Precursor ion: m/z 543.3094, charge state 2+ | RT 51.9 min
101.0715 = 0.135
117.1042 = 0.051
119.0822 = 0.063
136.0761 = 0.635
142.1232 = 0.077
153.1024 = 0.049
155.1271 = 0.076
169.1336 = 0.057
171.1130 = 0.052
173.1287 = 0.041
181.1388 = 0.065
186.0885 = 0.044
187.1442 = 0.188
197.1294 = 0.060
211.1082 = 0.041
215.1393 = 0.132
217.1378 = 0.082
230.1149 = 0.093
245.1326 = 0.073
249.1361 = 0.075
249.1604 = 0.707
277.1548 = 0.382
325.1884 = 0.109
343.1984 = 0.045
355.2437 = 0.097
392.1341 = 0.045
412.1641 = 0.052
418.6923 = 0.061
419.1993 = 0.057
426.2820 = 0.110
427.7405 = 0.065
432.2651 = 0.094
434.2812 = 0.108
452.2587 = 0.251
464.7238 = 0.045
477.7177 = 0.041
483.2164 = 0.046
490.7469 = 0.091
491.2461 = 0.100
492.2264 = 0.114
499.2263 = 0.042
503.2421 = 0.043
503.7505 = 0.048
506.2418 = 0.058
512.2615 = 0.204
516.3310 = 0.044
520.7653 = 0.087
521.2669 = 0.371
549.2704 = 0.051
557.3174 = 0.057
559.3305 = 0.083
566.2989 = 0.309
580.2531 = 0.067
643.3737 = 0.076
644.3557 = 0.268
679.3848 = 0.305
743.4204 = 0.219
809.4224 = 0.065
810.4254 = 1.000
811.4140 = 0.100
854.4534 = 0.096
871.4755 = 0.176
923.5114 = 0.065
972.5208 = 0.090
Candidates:
  ITQVSMASLK[Label:13C(6)15N(2)] 0.99
Molecular formula: C40[13C]6H84N10[15N]2O15S; Theoretical neutral mass: 1084.6042 Da; Mass error: +0.1 ppm; Bond coverage: 8 of 9; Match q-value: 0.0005; Source protein: Exocyst complex component 2 (EXOC2, Q96KP1); Protein positions: 744-753; Organism: Homo sapiens; Measured neutral mass: 1084.604 Da; Residues whose order the peaks leave open: S8-L9
Ions assigned: 101.0715 [imm(Q)], 155.1271 [y1], 187.1442 [a2], 197.1294 [b2-H2O], 215.1393 [b2], 325.1884 [b3-H2O], 343.1984 [b3], 355.2437 [y3], 426.2820 [y4], 557.3174 [y5], 644.3557 [y6], 743.4204 [y7], 854.4534 [y8-NH3], 871.4755 [y8], 972.5208 [y9]

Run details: Sampled organism(s): Homo sapiens. Conditions of this sample: strain: MKN-74; material: cells; health: stomach cancer; fraction: fraction 7. Proteins were digested with trypsin. MS/MS on Q Exactive, fragmentation by HCD.